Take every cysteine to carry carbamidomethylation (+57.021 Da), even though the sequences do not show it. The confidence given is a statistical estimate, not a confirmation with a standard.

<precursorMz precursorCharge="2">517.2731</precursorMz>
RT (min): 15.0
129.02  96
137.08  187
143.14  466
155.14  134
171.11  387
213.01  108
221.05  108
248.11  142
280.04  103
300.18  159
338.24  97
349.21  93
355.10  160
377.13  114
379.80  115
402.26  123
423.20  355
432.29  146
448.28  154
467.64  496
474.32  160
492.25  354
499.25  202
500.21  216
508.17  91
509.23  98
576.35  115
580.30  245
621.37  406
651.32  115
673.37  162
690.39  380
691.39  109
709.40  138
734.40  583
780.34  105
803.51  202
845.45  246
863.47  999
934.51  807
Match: VAEIEHAEK[Label:13C(6)15N(2)] (99%)
PTMs: a heavy SILAC label on K9
Calculated mass: 1032.5331 Da
Intensity explained: 62%
Organism: Homo sapiens
Residues whose order the peaks leave open: A7-E8
Fragment annotation: [(863.47, "y7"), (934.51, "y8"), (734.40, "y6"), (467.64, "y8(2+)"), (143.14, "a2"), (621.37, "y5"), (171.11, "b2"), (492.25, "y4"), (845.45, "y7-H2O"), (137.08, "y1-H2O"), (355.10, "y3"), (300.18, "b3"), (432.29, "y7(2+)"), (155.14, "y1"), (651.32, "a6"), (338.24, "y3-NH3"), (508.17, "p-H2O(2+)")]

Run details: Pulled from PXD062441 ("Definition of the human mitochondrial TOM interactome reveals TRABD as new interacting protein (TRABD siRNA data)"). The biological source of the sample is Homo sapiens. Sample conditions: strain: HEK293 Flp-In T-REx; material: whole cell lysate; medium: SILAC DMEM high glucose with 10% dialyzed FBS; time: 72 h after siRNA transfection; silac mix: TRABD siRNA versus non-targeting siRNA. The sample was digested using trypsin. Acquired on Orbitrap Ascend with HCD. The fragment scans are low resolution (about ±0.5 m/z).